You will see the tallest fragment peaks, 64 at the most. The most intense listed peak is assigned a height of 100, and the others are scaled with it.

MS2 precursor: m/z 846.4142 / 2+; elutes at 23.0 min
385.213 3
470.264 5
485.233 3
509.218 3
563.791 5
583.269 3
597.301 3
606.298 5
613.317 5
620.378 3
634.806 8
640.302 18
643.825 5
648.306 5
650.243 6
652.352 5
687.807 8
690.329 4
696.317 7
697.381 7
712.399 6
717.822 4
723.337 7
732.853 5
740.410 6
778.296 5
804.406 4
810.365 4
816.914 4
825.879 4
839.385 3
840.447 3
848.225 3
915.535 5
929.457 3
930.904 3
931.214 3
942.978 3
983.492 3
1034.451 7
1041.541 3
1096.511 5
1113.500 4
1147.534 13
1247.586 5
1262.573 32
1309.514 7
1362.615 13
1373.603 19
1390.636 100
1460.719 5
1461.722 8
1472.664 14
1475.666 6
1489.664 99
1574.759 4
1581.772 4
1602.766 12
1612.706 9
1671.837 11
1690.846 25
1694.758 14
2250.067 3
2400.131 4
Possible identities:
- DYENQQKQLDQVIA [0.99]
Precursor mass error: -1.4 ppm | Matched intensity: 51% | Cleavages seen: 8 of 13 | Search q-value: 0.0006 | Cleavage: one end was not made by the enzyme | Stretches of unproven order: D1-Q5, K7-Q8
Marked peaks: 1390.636 -> b11, 1489.664 -> b12, 1262.573 -> b10, 1373.603 -> b11-NH3, 1472.664 -> b12-NH3, 1147.534 -> b9, 1602.766 -> b13, 1034.451 -> b8, 650.243 -> b5, 778.296 -> b6, 509.218 -> b8-NH3++, 485.233 -> int. QLDQ

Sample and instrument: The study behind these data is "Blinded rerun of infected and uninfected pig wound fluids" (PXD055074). The sample material stems from Sus scrofa domesticus. Sample conditions: material: wound fluid from dressing; time: 24 hours post infection (day 1); extract: endogenous peptides (30 kDa filtrate). Protease: trypsin. Analysis was carried out on timsTOF HT.